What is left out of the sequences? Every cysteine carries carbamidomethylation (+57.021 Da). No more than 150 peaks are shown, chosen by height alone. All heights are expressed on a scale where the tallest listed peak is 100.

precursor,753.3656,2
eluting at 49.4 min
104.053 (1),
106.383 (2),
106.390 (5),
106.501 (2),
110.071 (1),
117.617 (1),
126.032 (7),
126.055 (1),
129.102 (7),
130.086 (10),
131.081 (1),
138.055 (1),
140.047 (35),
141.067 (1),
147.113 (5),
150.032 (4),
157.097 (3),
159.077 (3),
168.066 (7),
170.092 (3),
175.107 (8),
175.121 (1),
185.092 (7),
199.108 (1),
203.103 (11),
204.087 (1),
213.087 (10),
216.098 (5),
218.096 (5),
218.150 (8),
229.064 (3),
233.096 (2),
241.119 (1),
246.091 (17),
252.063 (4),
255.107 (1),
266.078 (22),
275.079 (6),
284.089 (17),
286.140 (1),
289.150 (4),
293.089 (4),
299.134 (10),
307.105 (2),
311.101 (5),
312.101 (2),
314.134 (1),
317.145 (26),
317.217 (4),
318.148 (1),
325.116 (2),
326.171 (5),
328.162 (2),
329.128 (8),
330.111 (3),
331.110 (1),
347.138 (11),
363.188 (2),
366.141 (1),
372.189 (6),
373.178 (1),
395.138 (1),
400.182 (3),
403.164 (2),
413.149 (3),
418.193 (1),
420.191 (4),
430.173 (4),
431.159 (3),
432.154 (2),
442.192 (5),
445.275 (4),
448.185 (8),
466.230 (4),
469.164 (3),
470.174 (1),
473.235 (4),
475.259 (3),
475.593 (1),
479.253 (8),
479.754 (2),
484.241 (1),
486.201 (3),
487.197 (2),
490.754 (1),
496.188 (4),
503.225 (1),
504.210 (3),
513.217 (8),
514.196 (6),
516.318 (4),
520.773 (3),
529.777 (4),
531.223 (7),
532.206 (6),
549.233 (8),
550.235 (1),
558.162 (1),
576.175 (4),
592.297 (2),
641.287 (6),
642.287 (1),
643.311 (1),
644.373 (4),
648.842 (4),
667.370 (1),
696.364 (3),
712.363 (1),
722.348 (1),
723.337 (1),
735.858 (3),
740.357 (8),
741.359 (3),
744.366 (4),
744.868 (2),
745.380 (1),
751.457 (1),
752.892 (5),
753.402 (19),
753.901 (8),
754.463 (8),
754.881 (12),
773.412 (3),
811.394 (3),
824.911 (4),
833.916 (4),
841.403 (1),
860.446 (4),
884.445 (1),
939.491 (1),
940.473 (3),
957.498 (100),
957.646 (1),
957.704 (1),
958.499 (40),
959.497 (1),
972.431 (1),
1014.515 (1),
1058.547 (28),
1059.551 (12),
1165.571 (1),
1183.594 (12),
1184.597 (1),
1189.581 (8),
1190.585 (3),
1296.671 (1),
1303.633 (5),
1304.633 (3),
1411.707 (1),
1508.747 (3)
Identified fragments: {"104.053": "immonium M", "129.102": "y1-H2O", "130.086": "y1-NH3", "147.113": "y1", "175.107": "a2", "185.092": "b2-H2O", "199.108": "internal TP", "203.103": "b2", "216.098": "internal TN", "218.096": "internal NM-CO", "218.150": "y2", "233.096": "internal MT", "246.091": "internal NM", "286.140": "internal TPS", "289.150": "a3", "299.134": "b3-H2O", "314.134": "internal PSE", "317.145": "b3", "317.217": "y3", "318.148": "b3 M+1", "328.162": "internal QAQ", "329.128": "internal TNM-H2O", "347.138": "internal TNM", "420.191": "a4", "430.173": "b4-H2O", "431.159": "b4-NH3", "442.192": "internal PSEQ", "445.275": "y4", "448.185": "b4", "479.253": "y9++", "479.754": "y9++ M+1", "516.318": "y5", "520.773": "y10-H2O++", "529.777": "y10++", "531.223": "b5-H2O", "532.206": "b5-NH3", "549.233": "b5", "550.235": "b5 M+1", "641.287": "internal PSEQAQ", "642.287": "internal PSEQAQ M+1", "643.311": "y12-H2O++", "644.373": "y6", "744.366": "parent-H2O++", "744.868": "parent-H2O++ M+1", "773.412": "y7", "860.446": "y8", "939.491": "y9-H2O", "940.473": "y9-NH3", "957.498": "y9", "958.499": "y9 M+1", "959.497": "y9 M+2", "1058.547": "y10", "1059.551": "y10 M+1", "1189.581": "y11", "1190.585": "y11 M+1", "1303.633": "y12", "1304.633": "y12 M+1"}
Call: TTNMTPSEQAQVAK (confidence 99%)
Modified residues: none | Chemical formula: C61H104N18O24S | Calculated mass: 1504.7192 Da | Precursor error: -1.7 ppm | Protein match: Mitochondrial import receptor subunit TOM70 (NEMVEDRAFT_v1g234457, A7RTM1) | Protein positions: 70-83 | Protein's organism: Nematostella vectensis | Observed mass: 1504.717 Da | Order not fixed by the main ion series: none

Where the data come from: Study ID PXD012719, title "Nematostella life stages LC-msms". The analysed material came from Nematostella vectensis. Eggs dejellied with cysteine; lysis in 8 M urea/ammonium bicarbonate, DTT/iodoacetamide, trypsin digestion, C18 StageTip desalting; nanoUHPLC 180-min gradient on 50 cm PepMap C18, Q Exactive Plus, data-dependent top-15 HCD. Proteolytic enzyme: trypsin. Ion dissociation was performed by HCD.